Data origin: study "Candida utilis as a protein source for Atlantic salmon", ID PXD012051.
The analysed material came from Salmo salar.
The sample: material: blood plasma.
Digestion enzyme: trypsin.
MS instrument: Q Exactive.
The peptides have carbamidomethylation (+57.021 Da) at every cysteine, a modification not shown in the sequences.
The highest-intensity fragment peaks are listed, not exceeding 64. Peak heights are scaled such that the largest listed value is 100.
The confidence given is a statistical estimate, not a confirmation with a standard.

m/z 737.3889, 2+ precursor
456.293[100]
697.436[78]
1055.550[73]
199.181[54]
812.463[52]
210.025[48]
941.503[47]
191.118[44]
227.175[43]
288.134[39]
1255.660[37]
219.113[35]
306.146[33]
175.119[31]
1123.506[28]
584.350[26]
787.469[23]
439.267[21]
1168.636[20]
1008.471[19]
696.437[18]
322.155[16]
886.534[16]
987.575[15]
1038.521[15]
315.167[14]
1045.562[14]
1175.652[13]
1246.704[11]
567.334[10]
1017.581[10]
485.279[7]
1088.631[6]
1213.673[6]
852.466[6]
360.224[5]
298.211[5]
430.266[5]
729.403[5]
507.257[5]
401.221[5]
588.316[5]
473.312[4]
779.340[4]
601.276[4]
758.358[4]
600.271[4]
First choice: AFSLNEDLQPALR
Confidence in the match: near certain, 99%
Modifications: none | Theoretical neutral mass: 1472.7623 Da | Intensity explained: 62% | Backbone bonds with an ion: 9 of 12 | From protein: Complement C5 isoform X1 (c5, A0A1S3PRG9) | Protein positions: 144-156 | Species: Salmo salar | Precursor neutral mass: 1472.763 Da | Order not fixed by the main ion series: A1-F2, P10-L12
Fragment matches:
  175.119 y1
  191.118 a2
  219.113 b2
  288.134 b3-H2O
  306.146 b3
  315.167 int(SLN)
  401.221 b4-H2O
  439.267 y4-NH3
  456.293 y4
  584.350 y5
  697.436 y6
  812.463 y7
  941.503 y8
  1038.521 y9-NH3
  1055.550 y9
  1168.636 y10
  1255.660 y11